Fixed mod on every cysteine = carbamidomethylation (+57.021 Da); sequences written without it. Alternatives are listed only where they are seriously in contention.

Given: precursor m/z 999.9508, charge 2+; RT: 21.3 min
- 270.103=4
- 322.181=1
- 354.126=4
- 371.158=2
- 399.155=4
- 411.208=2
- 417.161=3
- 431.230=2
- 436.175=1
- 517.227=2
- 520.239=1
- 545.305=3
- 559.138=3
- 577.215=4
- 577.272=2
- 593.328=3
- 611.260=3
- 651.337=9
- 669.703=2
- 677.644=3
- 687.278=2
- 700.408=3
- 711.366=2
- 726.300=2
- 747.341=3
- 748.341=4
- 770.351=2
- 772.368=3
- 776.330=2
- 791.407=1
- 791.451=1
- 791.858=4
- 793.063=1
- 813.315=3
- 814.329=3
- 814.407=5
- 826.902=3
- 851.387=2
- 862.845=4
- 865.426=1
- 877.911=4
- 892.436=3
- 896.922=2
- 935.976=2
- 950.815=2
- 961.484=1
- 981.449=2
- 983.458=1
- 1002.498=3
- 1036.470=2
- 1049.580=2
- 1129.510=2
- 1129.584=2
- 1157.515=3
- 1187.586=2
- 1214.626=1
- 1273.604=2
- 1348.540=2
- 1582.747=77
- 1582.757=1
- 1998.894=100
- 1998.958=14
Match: ESAEPPDSGPAFYIDTFR, probability 90%
Molecular formula: C90H127N21O31
Theoretical neutral mass: 1997.9007 Da
Error: -6.8 ppm
Explained intensity: 40%
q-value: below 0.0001
Organism: Akkermansia muciniphila
Precursor neutral mass: 1997.887 Da
Fragment matches:
m/z 322.181: y2
m/z 399.155: b4-H2O
m/z 417.161: b4
m/z 611.260: b6
m/z 651.337: y5
m/z 726.300: b7
m/z 813.315: b8
m/z 814.407: y6
m/z 961.484: y7
m/z 1129.584: y9
m/z 1273.604: y11
m/z 1582.757: y14
m/z 1998.894: parent

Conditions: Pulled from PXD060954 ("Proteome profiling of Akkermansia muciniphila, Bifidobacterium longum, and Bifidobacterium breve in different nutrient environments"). The sample derives from Akkermansia muciniphila ATCC BAA-835. Digestion enzyme: trypsin. Source instrument: timsTOF Pro.